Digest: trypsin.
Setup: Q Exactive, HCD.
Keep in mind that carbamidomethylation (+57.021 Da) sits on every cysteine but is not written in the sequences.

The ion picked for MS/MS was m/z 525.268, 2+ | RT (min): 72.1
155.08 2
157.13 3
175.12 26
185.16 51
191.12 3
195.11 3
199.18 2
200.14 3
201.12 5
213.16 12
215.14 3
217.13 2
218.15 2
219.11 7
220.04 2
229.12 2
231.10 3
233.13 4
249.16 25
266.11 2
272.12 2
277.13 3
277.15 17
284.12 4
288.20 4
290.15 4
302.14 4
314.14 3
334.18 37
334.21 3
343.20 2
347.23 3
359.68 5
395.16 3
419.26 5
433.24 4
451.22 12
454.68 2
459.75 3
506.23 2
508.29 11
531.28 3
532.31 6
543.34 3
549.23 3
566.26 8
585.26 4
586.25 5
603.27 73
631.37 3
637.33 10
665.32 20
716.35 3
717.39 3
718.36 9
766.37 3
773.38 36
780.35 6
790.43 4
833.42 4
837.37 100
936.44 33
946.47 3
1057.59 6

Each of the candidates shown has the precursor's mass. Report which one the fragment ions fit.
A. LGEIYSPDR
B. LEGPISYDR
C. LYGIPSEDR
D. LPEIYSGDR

Selected: C, LYGIPSEDR.

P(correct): 99%
Assigned peaks:
| m/z | ion |
|---|---|
| 175.12 | y1 |
| 249.16 | a2 |
| 277.15 | b2 |
| 290.15 | y2 |
| 302.14 | y5++ |
| 314.14 | PSE internal |
| 334.18 | b3 |
| 585.26 | y5-H2O |
| 586.25 | y5-NH3 |
| 603.27 | y5 |
| 773.38 | y7 |
| 936.44 | y8 |
Probably co-isolated: IVGDVDFER (2+, m/z 525.27): b2 213.16, y4 566.26, y5 665.32, y6 780.35, y7 837.37